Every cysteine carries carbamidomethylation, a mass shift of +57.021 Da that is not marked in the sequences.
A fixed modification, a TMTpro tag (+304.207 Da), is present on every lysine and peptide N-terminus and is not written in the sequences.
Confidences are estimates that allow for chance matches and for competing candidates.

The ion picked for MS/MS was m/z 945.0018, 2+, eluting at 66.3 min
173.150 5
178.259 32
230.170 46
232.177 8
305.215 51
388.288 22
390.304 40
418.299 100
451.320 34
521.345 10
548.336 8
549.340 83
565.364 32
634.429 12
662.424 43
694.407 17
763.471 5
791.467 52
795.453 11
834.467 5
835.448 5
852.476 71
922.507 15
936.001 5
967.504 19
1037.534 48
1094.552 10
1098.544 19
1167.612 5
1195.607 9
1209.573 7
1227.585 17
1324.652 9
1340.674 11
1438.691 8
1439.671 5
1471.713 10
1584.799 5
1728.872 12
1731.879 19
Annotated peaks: b1 418.299 | b2 549.340 | y5 852.476 | b4 791.467 | tag ion 305.215 | b6 1037.534 | b3 662.424 | a1 390.304 | y1 451.320 | y2 565.364 | y6 967.504 | y7 1098.544 | y8 1227.585 | y3 694.407 | b5 922.507 | a3 634.429 | y9 1340.674 | y4 795.453 | a2 521.345 | y10 1471.713 | b7 1094.552 | b9 1324.652 | b8 1195.607 | b10 1438.691 | y2-NH3 548.336 | y8-H2O 1209.573 | a4 763.471 | y5-NH3 835.448 | a8 1167.612 | y5-H2O 834.467 | precursor-H2O++ 936.001
Leading candidate: LMIEMDGTENK - 0.99
Modifications: only the fixed ones; Molecular formula: C68[13C]14H139N15[15N]4O26S2; Theoretical neutral mass: 1887.9931 Da; Matched intensity: 83%; Cleavages seen: 10 of 10; Neutral mass: 1887.989 Da; Residues whose order the peaks leave open: none

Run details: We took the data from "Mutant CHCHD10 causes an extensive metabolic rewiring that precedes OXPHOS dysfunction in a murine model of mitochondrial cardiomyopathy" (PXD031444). This sample is of Mus musculus origin. Conditions of this sample: material: heart. Peptides were generated by digestion with trypsin. Acquisition details: instrument Orbitrap Fusion Lumos, fragmentation HCD.